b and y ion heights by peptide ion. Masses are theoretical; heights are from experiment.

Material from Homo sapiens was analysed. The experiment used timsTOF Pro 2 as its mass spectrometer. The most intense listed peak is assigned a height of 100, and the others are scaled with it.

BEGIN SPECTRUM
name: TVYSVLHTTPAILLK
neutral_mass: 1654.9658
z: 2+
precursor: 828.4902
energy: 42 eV
MZ,rel. int. (%),assignment
663.371,100,b6
654.455,87,y6
1205.762,75,y11
856.550,62,y8
1292.794,58,y12
1455.857,58,y13
364.187,53,b3
901.478,53,b8
1283.699,41,b12
550.287,38,b5
800.430,37,b7
373.281,34,y3
557.402,34,y5
1106.693,34,y10
486.365,33,y4
1002.525,30,b9
1170.615,28,b11
1099.578,16,b10
451.219,14,b4
755.503,14,y7
993.609,14,y9
260.197,13,y2
1396.783,13,b13
1509.868,13,b14
END SPECTRUM

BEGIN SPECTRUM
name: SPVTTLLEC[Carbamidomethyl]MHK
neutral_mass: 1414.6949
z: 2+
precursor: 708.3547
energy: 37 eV
MZ,rel. int. (%),assignment
817.370,100,y6
575.243,75,y4
1001.497,60,b9
1132.538,57,b10
1132.549,45,y9
712.424,44,b7
385.208,43,b4
1231.617,43,y10
1031.501,39,y8
486.256,31,b5
284.172,30,y2
284.160,22,b3
930.454,19,y7
185.092,18,b2
599.340,10,b6
704.285,9,y5
415.212,7,y3
1269.597,7,b11
END SPECTRUM

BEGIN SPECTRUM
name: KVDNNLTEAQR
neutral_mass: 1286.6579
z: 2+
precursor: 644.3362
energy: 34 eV
MZ,rel. int. (%),assignment
1060.502,100,y9
374.215,49,y3
1159.570,47,y10
717.389,35,y6
945.475,33,y8
604.305,15,y5
457.241,14,b4
END SPECTRUM

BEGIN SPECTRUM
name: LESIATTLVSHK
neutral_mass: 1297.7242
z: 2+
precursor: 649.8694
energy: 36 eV
MZ,rel. int. (%),assignment
856.489,100,y8
969.573,78,y9
785.452,61,y7
330.166,44,b3
470.272,35,y4
243.134,34,b2
1056.605,29,y10
684.404,28,y6
371.204,14,y3
END SPECTRUM

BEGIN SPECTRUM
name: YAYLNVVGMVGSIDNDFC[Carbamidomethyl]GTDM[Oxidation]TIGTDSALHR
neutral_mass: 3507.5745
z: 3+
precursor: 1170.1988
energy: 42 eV
MZ,rel. int. (%),assignment
1171.505,100,y21(2+)
609.301,75,y11(2+)
235.108,63,b2
1343.581,61,y25(2+)
625.298,57,b5
1249.550,49,y23(2+)
511.255,47,b4
724.366,47,b6
1110.565,31,b10
398.171,17,b3
1071.447,14,y19(2+)
1200.016,13,y22(2+)
1393.115,13,y26(2+)
823.435,12,b7
END SPECTRUM

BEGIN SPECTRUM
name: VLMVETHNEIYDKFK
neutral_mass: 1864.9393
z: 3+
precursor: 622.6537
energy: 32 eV
MZ,rel. int. (%),assignment
712.346,100,y11(2+)
647.825,90,y10(2+)
1056.536,73,y8
827.401,63,y13(2+)
883.943,63,y14(2+)
597.301,59,y9(2+)
761.880,53,y12(2+)
942.493,51,y7
422.276,49,y3
537.303,47,y4
700.366,45,y5
1423.685,41,y11
294.181,24,y2
END SPECTRUM

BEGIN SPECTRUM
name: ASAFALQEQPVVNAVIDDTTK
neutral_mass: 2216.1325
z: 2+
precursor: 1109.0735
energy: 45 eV
MZ,rel. int. (%),assignment
448.219,100,b5
689.362,54,b7
976.495,41,y9
1271.684,40,y12
579.262,37,y5
946.463,27,b9
818.404,22,b8
692.346,13,y6
1656.844,11,y15
561.303,9,b6
1399.743,9,y13
END SPECTRUM

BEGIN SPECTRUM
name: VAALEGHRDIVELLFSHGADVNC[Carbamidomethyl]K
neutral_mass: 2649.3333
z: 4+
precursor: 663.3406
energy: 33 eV
MZ,rel. int. (%),assignment
242.150,100,b3
421.186,64,y3
581.322,51,b11(2+)
520.255,50,y4
763.340,50,y7
851.435,49,y15(2+)
541.298,43,b6
645.844,41,b12(2+)
307.143,39,y2
567.753,38,y10(2+)
531.788,35,b10(2+)
624.296,32,y11(2+)
1403.764,31,b13
1247.584,25,y11
355.234,23,b4
450.703,23,y8(2+)
702.386,23,b13(2+)
875.978,22,b16(2+)
987.431,19,y9
900.399,10,y8
706.319,10,y6
908.949,10,y16(2+)
1516.848,10,b14
678.357,9,b7
949.485,9,b9
1134.500,9,y10
1489.710,9,y13
END SPECTRUM

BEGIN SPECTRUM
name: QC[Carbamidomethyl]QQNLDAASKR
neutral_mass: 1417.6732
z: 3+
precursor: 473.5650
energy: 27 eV
MZ,rel. int. (%),assignment
532.320,100,y5
874.474,59,y8
461.283,53,y4
545.214,41,b4
390.246,14,y3
647.347,14,y6
END SPECTRUM

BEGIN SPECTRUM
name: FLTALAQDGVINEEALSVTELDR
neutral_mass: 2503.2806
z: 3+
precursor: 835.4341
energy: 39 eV
MZ,rel. int. (%),assignment
1003.542,100,y9
819.421,84,y7
860.451,80,b8
732.389,67,y6
633.320,65,y5
1261.627,64,y11
433.245,58,b4
532.273,58,y4
1129.625,54,b11
1488.754,45,y13
546.329,44,b5
745.424,43,b7
617.366,31,b6
1132.584,31,y10
261.160,28,b2
290.146,28,y2
362.207,28,b3
1016.541,27,b10
932.505,16,y8
944.468,11,y17(2+)
END SPECTRUM

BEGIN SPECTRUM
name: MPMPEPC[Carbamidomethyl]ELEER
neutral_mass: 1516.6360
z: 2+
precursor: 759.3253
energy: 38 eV
MZ,rel. int. (%),assignment
1061.457,100,y8
1158.510,90,y9
304.162,84,y2
360.141,84,b3
932.414,66,y7
675.331,55,y5
586.236,49,b5
1289.550,40,y10
546.288,33,y4
END SPECTRUM

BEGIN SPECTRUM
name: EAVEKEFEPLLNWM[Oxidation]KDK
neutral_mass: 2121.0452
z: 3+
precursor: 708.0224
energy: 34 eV
MZ,rel. int. (%),assignment
1160.613,100,y9
723.349,70,y5
530.253,67,b9(2+)
783.387,64,y12(2+)
962.447,63,b8
847.435,55,y13(2+)
1289.656,53,y10
580.810,52,y9(2+)
429.198,50,b4
988.477,48,b16(2+)
718.866,44,y11(2+)
557.293,41,b5
481.727,40,b8(2+)
390.235,35,y3
537.270,35,y4
837.392,30,y6
950.476,13,y7
1172.583,13,b10
686.336,12,b6
END SPECTRUM

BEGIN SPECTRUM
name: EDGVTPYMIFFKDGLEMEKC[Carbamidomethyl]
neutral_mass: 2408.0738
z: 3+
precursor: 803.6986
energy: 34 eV
MZ,rel. int. (%),assignment
1004.964,100,y16(2+)
954.441,63,y15(2+)
555.252,48,y9(2+)
1006.455,39,b9
302.098,36,b3
628.786,35,y10(2+)
245.077,34,b2
905.914,31,y14(2+)
758.862,27,y12(2+)
1109.497,23,y9
762.330,22,b7
824.383,21,y13(2+)
893.371,21,b8
401.167,21,b4
981.402,18,y8
1153.523,18,b10
502.214,17,b5
567.227,17,y4
436.186,17,y3
1516.717,17,y12
1403.633,12,y11
1647.758,7,y13
1054.499,6,y17(2+)
1083.009,6,y18(2+)
1140.523,6,y19(2+)
307.143,6,y2
696.269,6,y5
702.320,6,y11(2+)
714.847,6,b12(2+)
866.375,6,y7
END SPECTRUM